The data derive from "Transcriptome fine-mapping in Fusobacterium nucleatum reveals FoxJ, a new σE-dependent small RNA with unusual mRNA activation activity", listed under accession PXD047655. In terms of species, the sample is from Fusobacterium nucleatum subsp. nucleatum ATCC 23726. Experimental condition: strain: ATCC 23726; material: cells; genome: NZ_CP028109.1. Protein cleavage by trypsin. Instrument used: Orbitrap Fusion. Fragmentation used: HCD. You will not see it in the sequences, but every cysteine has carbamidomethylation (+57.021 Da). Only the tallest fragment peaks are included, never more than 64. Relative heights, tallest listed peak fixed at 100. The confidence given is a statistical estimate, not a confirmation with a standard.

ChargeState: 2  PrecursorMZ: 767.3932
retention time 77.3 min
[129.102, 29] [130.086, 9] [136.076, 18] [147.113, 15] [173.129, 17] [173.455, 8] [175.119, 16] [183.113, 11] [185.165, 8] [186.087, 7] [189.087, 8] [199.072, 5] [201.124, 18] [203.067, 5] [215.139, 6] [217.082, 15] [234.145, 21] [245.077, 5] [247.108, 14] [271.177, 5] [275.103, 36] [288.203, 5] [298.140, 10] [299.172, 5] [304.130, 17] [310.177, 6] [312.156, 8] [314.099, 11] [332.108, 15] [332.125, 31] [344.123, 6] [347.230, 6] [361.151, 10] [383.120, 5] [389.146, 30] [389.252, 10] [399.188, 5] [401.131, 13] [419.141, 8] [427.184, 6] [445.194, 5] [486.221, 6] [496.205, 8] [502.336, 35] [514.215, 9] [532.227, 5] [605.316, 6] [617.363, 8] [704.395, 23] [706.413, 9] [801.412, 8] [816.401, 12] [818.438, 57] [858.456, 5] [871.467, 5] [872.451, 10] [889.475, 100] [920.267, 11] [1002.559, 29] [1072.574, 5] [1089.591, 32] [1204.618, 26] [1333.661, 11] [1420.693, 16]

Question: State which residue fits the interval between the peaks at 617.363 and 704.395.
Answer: The gap amounts to 87.032; the matching residue is serine (S) at residue mass 87.032.

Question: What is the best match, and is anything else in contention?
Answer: {"ISEDSLANSDLTLR": "99%"}

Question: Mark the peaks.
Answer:
ion	m/z
a2+	173.129
y1+	175.119
b2-H2O+	183.113
AN internal	186.087
SE-CO internal	189.087
SE-H2O internal	199.072
b2+	201.124
DS internal	203.067
LT internal	215.139
SE internal	217.082
ED internal	245.077
y2-NH3+	271.177
y2+	288.203
LAN internal	299.172
b3-H2O+	312.156
SED-H2O internal	314.099
SED internal	332.108
y3+	389.252
SEDS internal	419.141
b4-H2O+	427.184
b4+	445.194
y4+	502.336
b5-H2O+	514.215
b5+	532.227
y5+	617.363
y6+	704.395
y7-NH3+	801.412
y7+	818.438
y8-H2O+	871.467
y8-NH3+	872.451
y8+	889.475
y9+	1002.559
y10-NH3+	1072.574
y10+	1089.591
y11+	1204.618
y12+	1333.661
y13+	1420.693

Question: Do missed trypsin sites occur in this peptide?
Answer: Count: 0.

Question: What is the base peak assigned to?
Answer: m/z 889.475: y8+, the last 8 residues (ANSDLTLR), charge 1+.

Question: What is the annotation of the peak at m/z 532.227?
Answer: The peak at m/z 532.227 is b5+: the first 5 residues (ISEDS), charge 1+.